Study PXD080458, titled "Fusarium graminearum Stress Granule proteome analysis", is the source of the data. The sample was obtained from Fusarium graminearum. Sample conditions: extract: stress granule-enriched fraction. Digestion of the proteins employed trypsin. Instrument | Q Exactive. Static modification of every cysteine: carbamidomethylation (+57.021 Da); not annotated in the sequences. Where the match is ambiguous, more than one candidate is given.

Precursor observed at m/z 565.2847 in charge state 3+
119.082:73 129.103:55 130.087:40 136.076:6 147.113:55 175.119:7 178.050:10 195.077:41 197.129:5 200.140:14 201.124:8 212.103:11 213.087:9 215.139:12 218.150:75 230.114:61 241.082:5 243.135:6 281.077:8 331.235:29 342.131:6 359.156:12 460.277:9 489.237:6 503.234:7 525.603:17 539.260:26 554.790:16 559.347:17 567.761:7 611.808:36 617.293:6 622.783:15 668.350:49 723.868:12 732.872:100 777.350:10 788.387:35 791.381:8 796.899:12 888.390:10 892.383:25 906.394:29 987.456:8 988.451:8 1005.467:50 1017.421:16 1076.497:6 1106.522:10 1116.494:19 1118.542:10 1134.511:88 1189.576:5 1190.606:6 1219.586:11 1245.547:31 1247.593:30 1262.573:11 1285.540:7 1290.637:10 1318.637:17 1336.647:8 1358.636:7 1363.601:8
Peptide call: TQELNYRDDVEIAK, 0.99
PTMs: none; Calculated monoisotopic mass: 1692.8319 Da; Intensity explained: 50%; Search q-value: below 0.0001; Source protein: AB hydrolase-1 domain-containing protein (FUG_LOCUS103955, A0A2H3FI18); Protein positions: 254-267; Residues whose order the peaks leave open: Y6-D9
Peaks accounted for:
119.082 73 unknown
129.103 55 y1-H2O+
130.087 40 y1-NH3+
136.076 6 Y immonium
147.113 55 y1+
175.119 7 unknown
178.050 10 unknown
195.077 41 unknown
197.129 5 unknown
200.140 14 y2-H2O+
201.124 8 y2-NH3+
212.103 11 b2-H2O+
213.087 9 b2-NH3+
215.139 12 internal EL-CO
218.150 75 y2+
230.114 61 b2+
241.082 5 unknown
243.135 6 internal EL
281.077 8 unknown
331.235 29 y3+
342.131 6 b3-NH3+
359.156 12 b3+
460.277 9 y4+
489.237 6 unknown
503.234 7 unknown
525.603 17 unknown
539.260 26 unknown
554.790 16 y9++
559.347 17 y5+
567.761 7 unknown
611.808 36 y10++
617.293 6 unknown
622.783 15 unknown
668.350 49 y11++
723.868 12 y12-H2O++
732.872 100 y12++
777.350 10 unknown
788.387 35 y13-NH3++
791.381 8 unknown
796.899 12 y13++
888.390 10 unknown
892.383 25 unknown
906.394 29 unknown
987.456 8 unknown
988.451 8 unknown
1005.467 50 unknown
1017.421 16 unknown
1076.497 6 unknown
1106.522 10 unknown
1116.494 19 unknown
1118.542 10 unknown
1134.511 88 unknown
1189.576 5 unknown
1190.606 6 unknown
1219.586 11 unknown
1245.547 31 unknown
1247.593 30 unknown
1262.573 11 unknown
1285.540 7 unknown
1290.637 10 unknown
1318.637 17 unknown
1336.647 8 unknown
1358.636 7 unknown
1363.601 8 unknown